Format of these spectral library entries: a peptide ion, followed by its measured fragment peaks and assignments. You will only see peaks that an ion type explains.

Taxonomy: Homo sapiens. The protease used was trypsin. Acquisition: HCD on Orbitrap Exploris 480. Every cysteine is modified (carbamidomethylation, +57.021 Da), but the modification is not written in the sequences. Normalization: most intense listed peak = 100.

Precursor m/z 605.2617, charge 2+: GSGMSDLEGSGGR
127.050  4 b2-H2O | 145.061  6 b2 | 158.093  5 y1-NH3 |
161.074  8 int. GM-CO | 175.119  28 y1 | 184.072  34 b3-H2O |
189.069  5 int. GM | 202.083  14 b3 | 232.141  4 y2 |
272.134  4 y3-NH3 | 276.101  4 int. SGM | 289.162  7 y3 |
333.122  3 b4 | 376.198  5 y4 | 433.216  44 y5 |
544.249  5 y6-H2O | 562.259  47 y6 | 596.255  7 precursor-H2O 2+ |
675.344  36 y7 | 790.371  40 y8 | 859.391  6 y9-H2O |
877.402  100 y9 | 1008.443  7 y10 | 1065.463  11 y11
Conf.: 0.99

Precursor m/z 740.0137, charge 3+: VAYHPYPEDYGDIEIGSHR
171.113  10 b2 | 175.119  26 y1 | 243.134  12 int. IE |
336.119  11 int. DYG | 340.677  12 y6-H2O 2+ | 342.130  13 int. PED |
399.210  10 y3 | 443.241  19 a4 | 456.232  82 y4 |
471.237  26 b4 | 536.741  13 b9 2+ | 569.316  67 y5 |
677.242  15 int. PEDYGD | 680.346  10 y6-H2O | 698.359  100 y6 |
704.301  19 b12 2+ | 731.352  39 b6 | 734.332  20 precursor-NH3 3+ |
744.343  29 y13 2+ | 811.445  31 y7 | 874.402  20 y15 2+ |
926.470  23 y8 | 957.449  16 b8 | 983.491  46 y9 |
1072.475  61 b9 | 1146.552  10 y10 | 1235.538  12 b10 |
1407.589  66 b12 | 1487.689  10 y13
Conf.: 0.99